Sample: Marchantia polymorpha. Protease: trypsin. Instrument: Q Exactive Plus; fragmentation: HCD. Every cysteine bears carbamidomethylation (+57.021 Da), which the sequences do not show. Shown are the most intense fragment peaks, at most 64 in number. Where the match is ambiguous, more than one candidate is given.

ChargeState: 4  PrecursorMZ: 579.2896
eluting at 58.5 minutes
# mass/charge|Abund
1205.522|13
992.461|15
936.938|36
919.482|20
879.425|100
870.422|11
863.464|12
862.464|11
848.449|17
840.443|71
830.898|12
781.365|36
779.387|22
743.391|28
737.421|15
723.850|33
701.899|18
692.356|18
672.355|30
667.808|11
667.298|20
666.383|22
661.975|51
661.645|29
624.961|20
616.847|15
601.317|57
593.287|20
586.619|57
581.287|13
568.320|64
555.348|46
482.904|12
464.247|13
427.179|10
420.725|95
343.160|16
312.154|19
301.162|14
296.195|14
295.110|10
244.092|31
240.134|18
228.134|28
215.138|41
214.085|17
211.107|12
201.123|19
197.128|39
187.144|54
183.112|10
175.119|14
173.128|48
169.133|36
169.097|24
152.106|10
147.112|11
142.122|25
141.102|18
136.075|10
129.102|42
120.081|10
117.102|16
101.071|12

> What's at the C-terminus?
Arginine [R].

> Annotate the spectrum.
y1 at 175.119; y4 at 464.247; y5 at 593.287; y6 at 692.356; y7 at 779.387; y10 at 1205.522; y12++ at 723.850; y12+++ at 482.904; y13++ at 781.365; y14++ at 830.898; y15++ at 879.425; y15+++ at 586.619; y16++ at 936.938; y16+++ at 624.961; b2 at 215.138; y15-H2O++ at 870.422; y17-NH3++ at 992.461; b2-H2O at 197.128; b3-H2O at 296.195; a2 at 187.144; int DPV at 312.154; int VQD at 343.160; int DPVD at 427.179; immonium Q at 101.071

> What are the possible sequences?
LTVQDPVDIKECHSVETSTR
Probability correct: 0.99
Alternative assignments: n/a
Another precursor seems to contribute: KVVEVPKEPEPVAAPAAPVEEK (4+), giving y1 at 147.112; b5 at 555.348; y5 at 601.317; y6 at 672.355; y7 at 743.391; y8 at 840.443